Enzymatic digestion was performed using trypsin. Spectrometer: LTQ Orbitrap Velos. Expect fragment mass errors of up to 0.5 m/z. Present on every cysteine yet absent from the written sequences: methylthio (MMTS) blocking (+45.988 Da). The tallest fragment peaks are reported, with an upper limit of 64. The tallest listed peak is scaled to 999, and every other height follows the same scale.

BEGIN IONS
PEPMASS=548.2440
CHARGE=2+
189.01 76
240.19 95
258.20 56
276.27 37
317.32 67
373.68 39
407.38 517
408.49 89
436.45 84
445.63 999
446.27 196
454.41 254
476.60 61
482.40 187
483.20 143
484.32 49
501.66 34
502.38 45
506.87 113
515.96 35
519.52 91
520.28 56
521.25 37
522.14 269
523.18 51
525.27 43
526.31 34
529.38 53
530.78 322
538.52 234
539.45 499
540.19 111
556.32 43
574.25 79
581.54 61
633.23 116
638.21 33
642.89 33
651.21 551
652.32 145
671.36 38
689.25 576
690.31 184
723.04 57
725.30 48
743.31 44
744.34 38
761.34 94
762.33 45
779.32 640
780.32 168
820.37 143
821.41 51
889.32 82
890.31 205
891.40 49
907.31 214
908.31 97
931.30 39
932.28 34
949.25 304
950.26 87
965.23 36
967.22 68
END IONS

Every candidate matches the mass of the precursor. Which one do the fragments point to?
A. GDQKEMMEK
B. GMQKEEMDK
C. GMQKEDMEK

C, which is GMQKEDMEK. Matched b and y fragment ions: 7 for A, 11 for B and 15 for C.

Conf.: confident, 99%
Annotated peaks:
276.27 y2
407.38 y3
522.14 y4
651.21 y5
779.32 y6
907.31 y7
454.41 y7²⁺
189.01 b2
574.25 b5
689.25 b6
820.37 b7
949.25 b8
258.20 y2-H2O
633.23 y5-H2O
761.34 y6-H2O
889.32 y7-H2O
890.31 y7-NH3
556.32 b5-H2O
671.36 b6-H2O
931.30 b8-H2O
539.45 p-H2O²⁺
408.49 y3 isotope
523.18 y4 isotope
652.32 y5 isotope
690.31 b6 isotope
780.32 y6 isotope
821.41 b7 isotope
891.40 y7-NH3 isotope
908.31 y7 isotope
950.26 b8 isotope